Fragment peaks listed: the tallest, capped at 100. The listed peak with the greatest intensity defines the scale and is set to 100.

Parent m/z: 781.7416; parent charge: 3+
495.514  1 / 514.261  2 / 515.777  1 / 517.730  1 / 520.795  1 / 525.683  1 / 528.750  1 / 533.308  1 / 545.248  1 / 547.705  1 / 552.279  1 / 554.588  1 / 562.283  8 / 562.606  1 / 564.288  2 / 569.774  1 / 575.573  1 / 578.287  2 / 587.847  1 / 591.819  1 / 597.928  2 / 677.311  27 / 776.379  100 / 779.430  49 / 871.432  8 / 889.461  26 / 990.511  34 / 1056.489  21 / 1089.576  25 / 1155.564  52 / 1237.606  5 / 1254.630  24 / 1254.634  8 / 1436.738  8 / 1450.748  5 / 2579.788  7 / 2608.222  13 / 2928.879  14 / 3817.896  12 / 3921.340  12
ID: RELDNLEEGVVVTIVDNETAK
Match confidence: strong
Modifications: none
Formula: C99H167N27O38
Mass error: +2.7 ppm
Source protein: Selenium metabolism protein yedf (CD630_36670, Q181S1)
Position in protein: 21-41
Taxon: Clostridioides difficile
Neutral mass: 2342.203 Da
Peak identities:
514.26	b4
528.75	b9²⁺
562.28	y5
569.77	b10-NH3²⁺
578.29	b10²⁺
677.31	y6
776.38	y7
889.46	y8
990.51	y9
1056.49	b9
1089.58	y10
1155.56	b10
1237.61	b11-NH3
1254.63	b11
1436.74	b13-H2O

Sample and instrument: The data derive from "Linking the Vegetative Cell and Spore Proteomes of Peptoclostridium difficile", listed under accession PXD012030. Taxon: Clostridioides difficile 630. The study compares the proteomes of Peptoclostridium difficile vegetative cells and spores. 15N-labelled vegetative cells are mixed with unlabelled spores for relative quantification of proteins shared or specific to each cell form. Digestion enzyme: trypsin.